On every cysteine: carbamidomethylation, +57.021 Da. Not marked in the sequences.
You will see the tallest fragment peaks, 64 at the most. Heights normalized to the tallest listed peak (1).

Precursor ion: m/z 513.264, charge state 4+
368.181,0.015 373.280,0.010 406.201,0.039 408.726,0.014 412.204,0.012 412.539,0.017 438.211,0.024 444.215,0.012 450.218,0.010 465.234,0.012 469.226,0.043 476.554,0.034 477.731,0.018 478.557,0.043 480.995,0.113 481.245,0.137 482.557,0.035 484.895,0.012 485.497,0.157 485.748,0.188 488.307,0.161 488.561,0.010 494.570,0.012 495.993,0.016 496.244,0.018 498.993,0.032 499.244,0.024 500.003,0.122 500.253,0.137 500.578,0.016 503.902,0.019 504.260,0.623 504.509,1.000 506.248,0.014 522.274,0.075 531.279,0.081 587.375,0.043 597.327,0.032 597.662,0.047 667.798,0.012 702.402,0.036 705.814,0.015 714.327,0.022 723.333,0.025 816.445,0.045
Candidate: ETAHWKPPPW[Trp->Kynurenin]NDVDILK (unlikely, 20%); alternatively ETAHW[Trp->Kynurenin]KPPPWNDVDILK (unlikely, 20%); alternatively none of these (possible, 60%)
The peaks do not settle the modification site.
Observed mass: 2049.027 Da
Annotation for the first candidate: 373.280 (y3) | 488.307 (y4) | 587.375 (y5) | 702.402 (y6) | 816.445 (y7) | 408.726 (y7^2+) | 412.204 (b10^3+) | 450.218 (b11^3+) | 488.561 (b12^3+) | 368.181 (b6-18^2+) | 465.234 (b8-18^2+) | 723.333 (b12-18^2+) | 412.539 (b10^3+ M+1)

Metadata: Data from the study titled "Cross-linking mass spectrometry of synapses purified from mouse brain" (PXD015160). The sample under study is from Mus musculus. The sample: material: hippocampal synaptosomes; treatment: DSSO cross-linking. Digestion protease: trypsin. Recorded with CID fragmentation (instrument: LTQ Orbitrap).